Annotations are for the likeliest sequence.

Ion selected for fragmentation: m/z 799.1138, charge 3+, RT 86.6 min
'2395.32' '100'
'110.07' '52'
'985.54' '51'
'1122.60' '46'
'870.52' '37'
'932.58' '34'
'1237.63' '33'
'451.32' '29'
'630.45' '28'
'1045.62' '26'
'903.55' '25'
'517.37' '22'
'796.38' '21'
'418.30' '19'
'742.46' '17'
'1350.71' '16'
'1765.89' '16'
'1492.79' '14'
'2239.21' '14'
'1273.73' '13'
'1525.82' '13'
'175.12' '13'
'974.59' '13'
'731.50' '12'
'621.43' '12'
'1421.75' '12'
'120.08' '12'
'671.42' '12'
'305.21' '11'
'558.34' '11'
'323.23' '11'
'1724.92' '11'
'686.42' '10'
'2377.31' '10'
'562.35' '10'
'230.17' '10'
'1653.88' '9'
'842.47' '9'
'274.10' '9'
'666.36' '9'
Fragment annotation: Imm-H = 110.07, y_1+ = 175.12, TGD internal = 274.10, intact tag = 305.21, b_1+ = 418.30, b_2+ = 517.37, y_5+ = 558.34, b_3+ = 630.45, y_6+ = 671.42, b_4+ = 731.50, y_7+ = 742.46, y_8+ = 870.52, b_6+ = 903.55, b_7+ = 974.59, y_9+ = 985.54, b_8+ = 1045.62, y_10+ = 1122.60, y_11+ = 1237.63, b_10+ = 1273.73, y_12+ = 1350.71, y_13+ = 1421.75, y_14+ = 1492.79, b_12+ = 1525.82, b_13+ = 1653.88, b_14+ = 1724.92, y_17+ = 1765.89, p+ = 2395.32
Sequence: (+304.21)-IVITGDAALDHDQALAQAIR [very high, 99%]
Formula: C98[13C]7H176N28[15N]2O33; Calculated mass: 2394.3192 Da; Intensity explained: 77%; Cleavages seen: 15 of 19

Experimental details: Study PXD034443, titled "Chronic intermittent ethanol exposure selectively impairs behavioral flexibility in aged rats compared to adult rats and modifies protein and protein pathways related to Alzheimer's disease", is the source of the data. Taxonomy: Rattus norvegicus. Conditions of this sample: material: hippocampus; time: young adult (8 weeks old at start); tmt mix: ethanol gavage and water gavage rats; fraction: 3. Proteolytic enzyme: trypsin. Run on Q Exactive HF.